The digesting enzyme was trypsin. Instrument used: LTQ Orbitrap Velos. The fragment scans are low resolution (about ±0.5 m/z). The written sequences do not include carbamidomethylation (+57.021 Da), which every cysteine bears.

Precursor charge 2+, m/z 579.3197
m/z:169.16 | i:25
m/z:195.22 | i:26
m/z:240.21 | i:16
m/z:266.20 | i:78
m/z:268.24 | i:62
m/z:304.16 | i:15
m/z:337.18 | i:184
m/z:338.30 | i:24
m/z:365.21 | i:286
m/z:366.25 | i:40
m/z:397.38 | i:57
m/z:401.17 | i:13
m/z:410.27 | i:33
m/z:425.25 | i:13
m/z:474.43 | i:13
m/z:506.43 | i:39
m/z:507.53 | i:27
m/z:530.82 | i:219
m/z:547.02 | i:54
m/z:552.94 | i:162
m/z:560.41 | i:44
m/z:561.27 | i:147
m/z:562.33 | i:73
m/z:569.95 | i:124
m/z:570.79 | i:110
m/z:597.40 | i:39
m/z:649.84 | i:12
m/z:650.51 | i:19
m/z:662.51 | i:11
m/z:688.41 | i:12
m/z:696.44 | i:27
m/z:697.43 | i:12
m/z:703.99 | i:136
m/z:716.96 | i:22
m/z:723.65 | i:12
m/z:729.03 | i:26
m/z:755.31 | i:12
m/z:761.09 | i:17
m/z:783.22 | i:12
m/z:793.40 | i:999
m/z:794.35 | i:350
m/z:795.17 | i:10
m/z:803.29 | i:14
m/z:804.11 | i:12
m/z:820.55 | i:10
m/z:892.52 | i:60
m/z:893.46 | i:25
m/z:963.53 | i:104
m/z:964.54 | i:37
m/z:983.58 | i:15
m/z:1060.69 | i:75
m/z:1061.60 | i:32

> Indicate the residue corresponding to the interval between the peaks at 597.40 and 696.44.
Peak-to-peak difference 99.04; matches valine (V), residue mass 99.07.

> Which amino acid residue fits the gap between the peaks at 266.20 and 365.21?
The gap comes to 99.01. The residue that fits is valine (V), residue mass 99.07.

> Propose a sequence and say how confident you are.
PPAVPVTASYR
How sure: firm

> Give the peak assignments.
195.22 b2
266.20 b3
337.18 a4
365.21 b4
366.25 b4 isotope
397.38 y7++
425.25 y3
530.82 y10++
561.27 b6
562.33 b6 isotope
597.40 y5
696.44 y6
697.43 y6 isotope
793.40 y7
794.35 y7 isotope
892.52 y8
893.46 y8 isotope
963.53 y9
964.54 y9 isotope
983.58 b10
1060.69 y10
1061.60 y10 isotope

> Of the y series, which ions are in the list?
y3, y5, y6, y7, y8, y9 and y10.

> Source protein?
Flowering time control protein FPA (FPA, Q8LPQ9), residues 563 to 573; it is shared, with other genes numbering 4.